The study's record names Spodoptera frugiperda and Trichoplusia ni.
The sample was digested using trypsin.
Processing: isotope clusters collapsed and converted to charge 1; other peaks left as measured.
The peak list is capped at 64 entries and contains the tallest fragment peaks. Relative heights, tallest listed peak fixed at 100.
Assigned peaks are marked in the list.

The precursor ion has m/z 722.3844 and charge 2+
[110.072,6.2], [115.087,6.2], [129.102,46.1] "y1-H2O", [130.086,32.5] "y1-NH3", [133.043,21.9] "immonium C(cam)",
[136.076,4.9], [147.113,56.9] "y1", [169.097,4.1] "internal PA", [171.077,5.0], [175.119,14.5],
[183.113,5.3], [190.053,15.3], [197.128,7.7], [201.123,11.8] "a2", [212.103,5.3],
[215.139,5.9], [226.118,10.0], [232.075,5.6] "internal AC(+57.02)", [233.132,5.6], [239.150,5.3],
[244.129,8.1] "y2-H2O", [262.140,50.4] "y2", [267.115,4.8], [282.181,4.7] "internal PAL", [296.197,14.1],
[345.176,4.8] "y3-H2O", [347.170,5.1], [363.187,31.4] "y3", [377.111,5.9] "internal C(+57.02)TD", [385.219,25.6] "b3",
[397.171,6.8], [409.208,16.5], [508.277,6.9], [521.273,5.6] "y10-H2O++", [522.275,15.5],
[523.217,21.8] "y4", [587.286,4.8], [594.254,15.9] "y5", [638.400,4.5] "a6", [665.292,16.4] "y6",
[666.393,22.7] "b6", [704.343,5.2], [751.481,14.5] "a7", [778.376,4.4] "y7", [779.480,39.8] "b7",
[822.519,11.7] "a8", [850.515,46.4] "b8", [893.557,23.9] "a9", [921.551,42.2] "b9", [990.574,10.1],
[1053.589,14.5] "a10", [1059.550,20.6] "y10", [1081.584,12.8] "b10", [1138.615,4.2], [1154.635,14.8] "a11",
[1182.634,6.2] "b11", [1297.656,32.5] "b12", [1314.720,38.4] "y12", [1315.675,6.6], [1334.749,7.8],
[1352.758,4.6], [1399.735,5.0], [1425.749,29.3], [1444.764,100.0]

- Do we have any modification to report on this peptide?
  Yes, as follows: carbamidomethylation on C10.

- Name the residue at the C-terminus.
  Lysine, symbol K.

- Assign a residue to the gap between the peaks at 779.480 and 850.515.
  Taking the difference yields 71.035, in agreement with alanine (A), residue mass 71.037.

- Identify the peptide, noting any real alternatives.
  * EVRPALIAAC(+57.02)TDK: confident, 99%

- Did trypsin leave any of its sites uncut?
  Count: 0.